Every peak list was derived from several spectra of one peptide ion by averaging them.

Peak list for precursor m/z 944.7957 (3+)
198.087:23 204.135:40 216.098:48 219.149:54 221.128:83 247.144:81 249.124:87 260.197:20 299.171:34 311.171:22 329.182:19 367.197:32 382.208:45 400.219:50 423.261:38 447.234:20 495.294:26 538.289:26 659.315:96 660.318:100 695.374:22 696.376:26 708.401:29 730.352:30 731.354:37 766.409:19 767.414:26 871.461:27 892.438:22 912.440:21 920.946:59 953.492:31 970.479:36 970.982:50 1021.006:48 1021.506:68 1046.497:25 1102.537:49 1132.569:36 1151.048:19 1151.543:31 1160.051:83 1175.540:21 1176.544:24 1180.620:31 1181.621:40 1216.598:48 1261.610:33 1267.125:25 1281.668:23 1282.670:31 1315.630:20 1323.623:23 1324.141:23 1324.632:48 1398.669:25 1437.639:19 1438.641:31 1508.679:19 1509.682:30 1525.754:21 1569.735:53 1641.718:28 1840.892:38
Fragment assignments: 260.197 y_2 | 423.261 y_3 | 538.289 y_4 | 708.401 y_6 | 871.461 y_7 | 1132.569 y_9 | 1261.610 y_10 | 1398.669 y_11 | 1569.735 y_13 | 892.438 y_15++ | 1840.892 y_16 | 920.946 y_16++ | 970.479 y_17++ | 1021.006 y_18++ | 1102.537 y_19++ | 1160.051 y_20++ | 1216.598 y_21++ | 1267.125 y_22++ | 1324.632 y_23++ | 912.440 y_16-NH3++ | 1151.048 y_20-H2O++ | 1151.543 y_20-NH3++ | 1315.630 y_23-H2O++ | 329.182 int GTLG | 970.982 y_17++ iso1 | 1021.506 y_18++ iso1
First choice: ALN[+0.9840]TLDYTVGTLGNHEFNYGLDYLK (prob. 99%)
Modifications: deamidation on N3; Calculated monoisotopic mass: 2831.3654 Da

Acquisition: This one is from Escherichia coli. Fragmentation: HCD.